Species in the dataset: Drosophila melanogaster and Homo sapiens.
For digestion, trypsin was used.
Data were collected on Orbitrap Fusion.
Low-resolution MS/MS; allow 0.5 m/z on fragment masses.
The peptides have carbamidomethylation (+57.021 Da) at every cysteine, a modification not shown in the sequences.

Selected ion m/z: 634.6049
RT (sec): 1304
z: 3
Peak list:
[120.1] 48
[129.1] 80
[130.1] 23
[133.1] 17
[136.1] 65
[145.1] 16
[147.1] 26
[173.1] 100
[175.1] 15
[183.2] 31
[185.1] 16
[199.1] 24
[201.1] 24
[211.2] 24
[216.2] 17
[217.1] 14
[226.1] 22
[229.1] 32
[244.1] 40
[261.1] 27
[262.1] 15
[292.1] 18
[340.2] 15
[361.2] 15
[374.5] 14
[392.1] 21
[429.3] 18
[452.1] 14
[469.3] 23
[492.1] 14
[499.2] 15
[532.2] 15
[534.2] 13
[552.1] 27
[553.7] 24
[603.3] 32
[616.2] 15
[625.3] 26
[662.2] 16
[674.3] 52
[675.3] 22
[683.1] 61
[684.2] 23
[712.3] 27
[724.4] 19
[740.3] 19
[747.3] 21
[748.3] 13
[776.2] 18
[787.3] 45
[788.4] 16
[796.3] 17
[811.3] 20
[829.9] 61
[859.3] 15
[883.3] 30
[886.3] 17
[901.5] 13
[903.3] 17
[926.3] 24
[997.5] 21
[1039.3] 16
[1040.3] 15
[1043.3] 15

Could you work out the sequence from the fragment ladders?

The neutral mass is 1900.793 Da for the 3+ precursor at m/z 634.6049.

Reading from the C-terminal end, the y series starts at water plus a proton (19.018):
y1 147.1: +128.1 = K/Q
y2 261.1: +114.0 = N
y3 392.1: +131.0 = M
y4 552.1: +160.0 = C(+57.02)
y5 683.1: +131.0 = M
y6 796.3: +113.2 = L/I
y7 883.3: +87.0 = S
y8 1043.3: +160.0 = C(+57.02)
Step from the last y ion to MH+: 858.5 = a stretch that the mass alone does not identify

b ladder, read from the N-terminal end, beginning with a proton (1.007):
b2 173.1: +172.1 = a gap that may be A + T, or D + G (this step gives no order)
b3 244.1: +71.0 = A
b? 712.3: +468.2 = a stretch that the mass alone does not identify
b? 859.3: +147.0 = F

That gives (172.1 Da)A(468.2 Da)FCSLMCMN(K/Q); these steps do not settle the rest. Mass does not tell L from I, so L stands for either.

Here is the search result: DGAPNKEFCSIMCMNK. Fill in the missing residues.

DG accounts for the 172.1 gap (calc. 172.048).
PNKE accounts for the 468.2 gap (calc. 468.233).
The whole peptide comes to 1900.794 Da, against 1900.793 measured.

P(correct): 0.99
Peak annotations:
m/z 120.1: F immonium
m/z 129.1: y(1)-H2O
m/z 145.1: a(2)
m/z 147.1: y(1)
m/z 173.1: b(2)
m/z 244.1: b(3)
m/z 261.1: y(2)
m/z 292.1: b(6)++
m/z 392.1: y(3)
m/z 534.2: y(4)-H2O
m/z 552.1: y(4)
m/z 553.7: b(10)++ or y(13)+++
m/z 683.1: y(5)
m/z 684.2: y(5) M+1
m/z 712.3: b(7)
m/z 724.4: y(11)++
m/z 796.3: y(6)
m/z 829.9: y(13)++
m/z 859.3: b(8)
m/z 883.3: y(7)
m/z 1043.3: y(8)